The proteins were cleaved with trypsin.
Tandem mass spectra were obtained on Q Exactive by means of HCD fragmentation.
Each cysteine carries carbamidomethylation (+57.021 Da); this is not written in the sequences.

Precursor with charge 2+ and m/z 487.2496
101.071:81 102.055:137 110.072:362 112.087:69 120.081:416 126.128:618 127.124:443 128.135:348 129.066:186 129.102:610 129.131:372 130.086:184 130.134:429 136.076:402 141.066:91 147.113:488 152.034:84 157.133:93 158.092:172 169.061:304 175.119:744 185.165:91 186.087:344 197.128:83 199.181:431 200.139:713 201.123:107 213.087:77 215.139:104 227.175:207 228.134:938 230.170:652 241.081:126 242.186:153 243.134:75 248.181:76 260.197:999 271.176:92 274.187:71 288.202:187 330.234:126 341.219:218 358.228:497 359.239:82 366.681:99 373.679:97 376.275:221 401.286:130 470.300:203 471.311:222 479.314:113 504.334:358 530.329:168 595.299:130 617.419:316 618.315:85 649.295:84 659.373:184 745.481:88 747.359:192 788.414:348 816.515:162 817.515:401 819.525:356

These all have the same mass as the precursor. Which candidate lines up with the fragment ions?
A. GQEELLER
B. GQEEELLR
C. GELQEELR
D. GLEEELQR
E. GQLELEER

Best fit: B

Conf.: firm
Annotated peaks: [(101.071, "immonium Q"), (102.055, "immonium E"), (112.087, "immonium R-NH3"), (158.092, "a2"), (169.061, "b2-NH3"), (175.119, "y1"), (186.087, "b2"), (271.176, "y2-NH3"), (288.202, "y2"), (401.286, "y3"), (530.329, "y4"), (659.373, "y5"), (788.414, "y6")]